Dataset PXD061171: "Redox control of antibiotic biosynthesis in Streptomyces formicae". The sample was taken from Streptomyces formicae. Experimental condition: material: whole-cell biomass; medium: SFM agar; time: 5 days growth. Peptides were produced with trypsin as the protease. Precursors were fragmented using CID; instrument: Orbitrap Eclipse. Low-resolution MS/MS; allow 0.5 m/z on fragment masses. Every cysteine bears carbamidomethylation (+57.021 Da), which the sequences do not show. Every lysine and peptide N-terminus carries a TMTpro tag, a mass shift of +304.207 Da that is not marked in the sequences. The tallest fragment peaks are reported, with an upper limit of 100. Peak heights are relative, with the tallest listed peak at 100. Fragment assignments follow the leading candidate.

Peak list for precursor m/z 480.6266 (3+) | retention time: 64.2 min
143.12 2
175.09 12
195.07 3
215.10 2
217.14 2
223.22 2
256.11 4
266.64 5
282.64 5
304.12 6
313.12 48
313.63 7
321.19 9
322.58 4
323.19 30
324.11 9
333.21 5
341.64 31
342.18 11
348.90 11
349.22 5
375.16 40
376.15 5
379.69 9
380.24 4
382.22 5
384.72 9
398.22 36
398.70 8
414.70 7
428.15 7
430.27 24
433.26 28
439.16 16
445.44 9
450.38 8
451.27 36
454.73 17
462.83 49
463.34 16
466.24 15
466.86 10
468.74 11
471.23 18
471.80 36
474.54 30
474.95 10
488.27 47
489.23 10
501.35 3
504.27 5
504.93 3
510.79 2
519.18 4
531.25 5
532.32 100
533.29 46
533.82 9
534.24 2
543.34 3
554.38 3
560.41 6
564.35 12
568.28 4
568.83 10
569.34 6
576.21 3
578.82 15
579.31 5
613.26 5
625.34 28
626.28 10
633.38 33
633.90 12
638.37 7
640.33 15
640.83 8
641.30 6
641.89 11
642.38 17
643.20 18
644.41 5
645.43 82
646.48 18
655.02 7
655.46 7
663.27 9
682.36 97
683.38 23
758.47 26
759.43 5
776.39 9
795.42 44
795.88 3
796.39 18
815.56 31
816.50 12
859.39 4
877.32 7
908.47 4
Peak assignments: 175.09 -> y1+, 304.12 -> y2+, 313.12 -> y5++, 341.64 -> y6++, 375.16 -> y3+, 376.15 -> y3+ isotope, 398.22 -> y7++, 433.26 -> b1+, 454.73 -> y8++, 471.23 -> y4-NH3+, 474.54 -> precursor-H2O+++, 488.27 -> y4+, 489.23 -> y4+ isotope, 532.32 -> b2+, 533.82 -> b7++, 568.83 -> b8++, 625.34 -> y5+, 626.28 -> y5+ isotope, 633.38 -> b9++, 645.43 -> b3+, 646.48 -> b3+ isotope, 682.36 -> y6+, 683.38 -> y6+ isotope, 758.47 -> b4+, 759.43 -> b4+ isotope, 795.42 -> y7+, 815.56 -> b5+, 816.50 -> b5+ isotope, 908.47 -> y8+
Interpretation: QVLLGHLAER
Est. probability: 99%
Modified residues: only the fixed ones; Elemental formula: C58[13C]7H111N17[15N]2O17; Theoretical neutral mass: 1438.8581 Da; Mass error: -0.1 ppm; Matched intensity: 55%; Bonds covered: 9 of 9; Protein: ATPase (KY5_1286, A0A291Q4A4); Residues: 97-106; Observed mass: 1438.858 Da; Residues whose order the peaks leave open: none